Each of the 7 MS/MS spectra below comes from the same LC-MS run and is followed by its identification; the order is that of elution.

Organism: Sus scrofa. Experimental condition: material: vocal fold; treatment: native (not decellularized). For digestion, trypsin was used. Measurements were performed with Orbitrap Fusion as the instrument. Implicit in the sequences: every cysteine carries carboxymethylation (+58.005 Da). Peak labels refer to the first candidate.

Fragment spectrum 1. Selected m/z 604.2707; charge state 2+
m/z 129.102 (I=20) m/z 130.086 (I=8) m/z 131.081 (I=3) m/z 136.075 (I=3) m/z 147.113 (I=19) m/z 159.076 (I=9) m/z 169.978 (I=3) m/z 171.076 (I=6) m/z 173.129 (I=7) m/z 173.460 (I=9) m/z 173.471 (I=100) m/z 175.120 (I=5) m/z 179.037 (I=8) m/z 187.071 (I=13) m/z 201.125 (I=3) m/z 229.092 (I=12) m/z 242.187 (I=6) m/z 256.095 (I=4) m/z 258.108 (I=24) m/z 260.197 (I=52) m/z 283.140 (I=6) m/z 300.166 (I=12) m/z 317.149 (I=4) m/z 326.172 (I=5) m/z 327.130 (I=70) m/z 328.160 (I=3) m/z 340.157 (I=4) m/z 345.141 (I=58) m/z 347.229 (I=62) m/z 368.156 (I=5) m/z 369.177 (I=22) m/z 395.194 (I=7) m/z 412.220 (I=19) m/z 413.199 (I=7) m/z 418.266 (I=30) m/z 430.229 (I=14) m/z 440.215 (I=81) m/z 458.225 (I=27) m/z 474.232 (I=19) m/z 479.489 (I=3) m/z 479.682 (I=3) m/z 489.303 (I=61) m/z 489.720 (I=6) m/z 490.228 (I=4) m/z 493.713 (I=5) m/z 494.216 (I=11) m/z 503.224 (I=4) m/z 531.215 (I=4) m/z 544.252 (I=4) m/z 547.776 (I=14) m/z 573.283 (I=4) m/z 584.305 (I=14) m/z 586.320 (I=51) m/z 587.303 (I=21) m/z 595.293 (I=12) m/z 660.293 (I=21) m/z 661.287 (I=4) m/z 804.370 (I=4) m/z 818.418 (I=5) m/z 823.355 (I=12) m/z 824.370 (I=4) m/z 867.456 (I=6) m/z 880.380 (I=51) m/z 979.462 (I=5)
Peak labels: 175.120 y1+, 474.232 y4+, 660.293 y6+, 823.355 y7+, 880.380 y8+, 979.462 y9+, 490.228 y9++, 229.092 b3+, 328.160 b4+, 368.156 b5-NH3+, 531.215 b6-NH3+, 300.166 a4+, 136.075 immonium Y
What it could be:
1. GGNVGYGEPSDR	90%
PTMs: none; Calculated monoisotopic mass: 1206.5265 Da; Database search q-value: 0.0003; Order not shown by the fragments: G1-N3, G7-E8, P9-D11

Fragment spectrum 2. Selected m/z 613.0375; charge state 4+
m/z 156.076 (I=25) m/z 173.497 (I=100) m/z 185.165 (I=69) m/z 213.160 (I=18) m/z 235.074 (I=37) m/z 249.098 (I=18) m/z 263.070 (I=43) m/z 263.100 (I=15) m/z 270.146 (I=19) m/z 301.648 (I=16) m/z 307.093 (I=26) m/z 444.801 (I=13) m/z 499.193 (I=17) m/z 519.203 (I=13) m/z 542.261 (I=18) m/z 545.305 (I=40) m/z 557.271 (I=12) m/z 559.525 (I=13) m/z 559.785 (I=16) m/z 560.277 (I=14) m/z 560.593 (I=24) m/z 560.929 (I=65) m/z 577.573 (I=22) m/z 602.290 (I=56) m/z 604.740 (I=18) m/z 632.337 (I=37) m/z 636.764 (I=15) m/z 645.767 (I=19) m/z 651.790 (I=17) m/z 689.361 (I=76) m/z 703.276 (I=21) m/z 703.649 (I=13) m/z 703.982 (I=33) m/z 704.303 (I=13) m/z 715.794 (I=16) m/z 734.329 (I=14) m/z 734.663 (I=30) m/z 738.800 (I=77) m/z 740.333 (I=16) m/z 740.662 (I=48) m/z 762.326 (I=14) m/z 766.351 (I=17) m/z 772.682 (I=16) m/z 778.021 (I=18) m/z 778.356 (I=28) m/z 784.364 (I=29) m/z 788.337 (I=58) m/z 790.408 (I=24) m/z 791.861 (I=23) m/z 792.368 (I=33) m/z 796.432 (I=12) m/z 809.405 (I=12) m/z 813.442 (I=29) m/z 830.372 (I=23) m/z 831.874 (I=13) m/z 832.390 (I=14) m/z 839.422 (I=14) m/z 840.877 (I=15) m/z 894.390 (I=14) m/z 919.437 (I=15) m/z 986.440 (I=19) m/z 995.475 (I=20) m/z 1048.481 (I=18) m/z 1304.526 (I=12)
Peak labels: 545.305 y5+, 632.337 y6+, 689.361 y7+, 790.408 y8+, 919.437 y9+, 1048.481 y10+, 840.877 y15++, 560.929 y15+++, 986.440 y17++, 703.649 y18+++, 213.160 b2+, 651.790 b10++, 830.372 b13++, 831.874 y15-H2O++, 185.165 a2+
What it could be:
1. VLQHYQECDKVEETGSGNVQK	99%
PTMs: only the fixed ones; Calculated monoisotopic mass: 2448.1227 Da; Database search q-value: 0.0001; Order not shown by the fragments: V1-L2, Y5-Q6, E7-K10, G17-K21

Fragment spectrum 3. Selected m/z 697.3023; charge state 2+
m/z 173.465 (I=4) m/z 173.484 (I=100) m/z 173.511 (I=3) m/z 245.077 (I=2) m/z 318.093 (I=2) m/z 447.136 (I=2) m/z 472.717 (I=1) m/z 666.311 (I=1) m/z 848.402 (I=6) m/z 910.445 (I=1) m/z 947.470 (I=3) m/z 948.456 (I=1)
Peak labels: 848.402 y8+, 947.470 y9+, 318.093 b3+, 447.136 b4+
What it could be:
1. SDDEVDDSAAELK	90%
PTMs: none; Calculated monoisotopic mass: 1392.5892 Da; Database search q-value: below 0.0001; Order not shown by the fragments: S1-D3, D6-K13

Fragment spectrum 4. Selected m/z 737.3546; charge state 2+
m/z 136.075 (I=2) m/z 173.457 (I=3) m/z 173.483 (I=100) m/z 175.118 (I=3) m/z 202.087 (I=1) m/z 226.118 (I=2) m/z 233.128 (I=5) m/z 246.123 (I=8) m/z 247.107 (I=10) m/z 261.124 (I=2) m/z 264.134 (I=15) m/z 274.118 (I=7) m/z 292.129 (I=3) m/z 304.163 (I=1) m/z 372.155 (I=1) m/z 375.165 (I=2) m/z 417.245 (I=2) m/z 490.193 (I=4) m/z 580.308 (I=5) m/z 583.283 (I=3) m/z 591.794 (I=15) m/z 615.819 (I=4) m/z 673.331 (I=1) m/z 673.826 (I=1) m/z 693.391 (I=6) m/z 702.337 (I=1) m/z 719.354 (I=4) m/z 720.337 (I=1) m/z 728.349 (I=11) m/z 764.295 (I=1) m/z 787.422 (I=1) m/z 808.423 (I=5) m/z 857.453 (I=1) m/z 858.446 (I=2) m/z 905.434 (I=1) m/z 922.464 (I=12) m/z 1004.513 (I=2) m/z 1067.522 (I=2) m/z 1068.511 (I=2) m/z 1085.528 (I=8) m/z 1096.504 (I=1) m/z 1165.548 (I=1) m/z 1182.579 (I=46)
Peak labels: 175.118 y1+, 304.163 y2+, 417.245 y3+, 580.308 y4+, 693.391 y5+, 808.423 y6+, 922.464 y7+, 1085.528 y8+, 1182.579 y9+, 591.794 y9++, 673.331 y10++, 292.129 b2+, 905.434 y7-NH3+, 1067.522 y8-H2O+, 1068.511 y8-NH3+, 1165.548 y9-NH3+, 583.283 y9-NH3++, 274.118 b2-H2O+, 372.155 b3-NH3+, 764.295 b6-NH3+, 264.134 a2+, 728.349 precursor-H2O++, 233.128 internal YP-CO, 261.124 internal YP, 375.165 internal PYN, 490.193 internal PYND, 136.075 immonium Y
What it could be:
1. QYPYNDLYLER	99%
PTMs: none; Calculated monoisotopic mass: 1472.6936 Da; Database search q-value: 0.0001; Order not shown by the fragments: none

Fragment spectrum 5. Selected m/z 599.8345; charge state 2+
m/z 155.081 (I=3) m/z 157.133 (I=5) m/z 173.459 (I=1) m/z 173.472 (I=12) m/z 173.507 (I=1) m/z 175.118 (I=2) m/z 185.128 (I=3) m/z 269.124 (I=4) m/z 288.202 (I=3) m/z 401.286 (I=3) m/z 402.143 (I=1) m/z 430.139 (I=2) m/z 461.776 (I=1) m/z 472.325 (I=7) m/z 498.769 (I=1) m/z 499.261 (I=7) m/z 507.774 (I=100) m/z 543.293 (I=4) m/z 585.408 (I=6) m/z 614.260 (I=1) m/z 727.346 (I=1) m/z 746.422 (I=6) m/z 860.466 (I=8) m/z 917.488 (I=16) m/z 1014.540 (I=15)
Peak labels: 175.118 y1+, 288.202 y2+, 401.286 y3+, 472.325 y4+, 585.408 y5+, 746.422 y6+, 860.466 y7+, 917.488 y8+, 1014.540 y9+, 507.774 y9++, 543.293 y10++, 185.128 b2+, 614.260 b6+, 727.346 b7+, 499.261 y9-NH3++, 157.133 a2+, 155.081 internal PG, 269.124 internal PGN, 430.139 internal PGNC
What it could be:
1. LAPGNCLAILR	99%
PTMs: only the fixed ones; Calculated monoisotopic mass: 1197.6540 Da; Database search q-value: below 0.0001; Order not shown by the fragments: none

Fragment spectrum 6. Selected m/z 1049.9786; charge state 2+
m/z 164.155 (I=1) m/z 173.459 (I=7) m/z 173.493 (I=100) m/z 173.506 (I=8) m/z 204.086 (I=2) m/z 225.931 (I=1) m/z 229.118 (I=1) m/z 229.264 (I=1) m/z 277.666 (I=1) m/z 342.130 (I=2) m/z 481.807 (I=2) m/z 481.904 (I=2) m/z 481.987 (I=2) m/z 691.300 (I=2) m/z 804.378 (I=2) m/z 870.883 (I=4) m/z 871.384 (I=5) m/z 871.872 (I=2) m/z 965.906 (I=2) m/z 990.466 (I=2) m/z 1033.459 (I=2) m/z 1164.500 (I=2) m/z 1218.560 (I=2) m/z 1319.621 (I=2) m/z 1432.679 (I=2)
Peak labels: 691.300 y6+, 804.378 y7+, 990.466 y8+, 1218.560 y10+, 1319.621 y11+, 1432.679 y12+
What it could be:
1. GFSTCILTNNWLDDSAQR	90%
PTMs: only the fixed ones; Calculated monoisotopic mass: 2097.9426 Da; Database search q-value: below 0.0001; Order not shown by the fragments: G1-I6, D13-R18

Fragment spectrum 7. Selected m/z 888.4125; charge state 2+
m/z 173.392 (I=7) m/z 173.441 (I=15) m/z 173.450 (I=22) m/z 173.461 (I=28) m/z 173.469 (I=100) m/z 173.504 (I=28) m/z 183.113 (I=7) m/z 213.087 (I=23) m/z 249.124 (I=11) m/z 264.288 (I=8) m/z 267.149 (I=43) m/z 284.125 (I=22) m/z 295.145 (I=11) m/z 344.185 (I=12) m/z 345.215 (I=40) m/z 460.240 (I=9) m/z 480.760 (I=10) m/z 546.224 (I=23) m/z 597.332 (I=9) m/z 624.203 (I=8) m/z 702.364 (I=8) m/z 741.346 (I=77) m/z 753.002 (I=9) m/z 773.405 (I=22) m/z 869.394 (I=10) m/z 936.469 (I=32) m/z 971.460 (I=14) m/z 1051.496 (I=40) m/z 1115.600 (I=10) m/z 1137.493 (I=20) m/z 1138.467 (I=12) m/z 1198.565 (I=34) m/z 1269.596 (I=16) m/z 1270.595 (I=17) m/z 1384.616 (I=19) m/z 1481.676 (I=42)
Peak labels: 345.215 y3+, 460.240 y4+, 702.364 y6+, 773.405 y7+, 936.469 y8+, 1051.496 y9+, 1198.565 y10+, 1269.596 y11+, 1481.676 y13+, 741.346 y13++, 295.145 b2+, 267.149 a2+, 213.087 internal PD, 284.125 internal PDA, 546.224 internal PDAFD, 1270.595 y11+ iso1
What it could be:
1. FFPDAFDYAELDPTK	99%
PTMs: none; Calculated monoisotopic mass: 1774.8090 Da; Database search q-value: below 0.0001; Order not shown by the fragments: P3-D4, E10-L11, P13-K15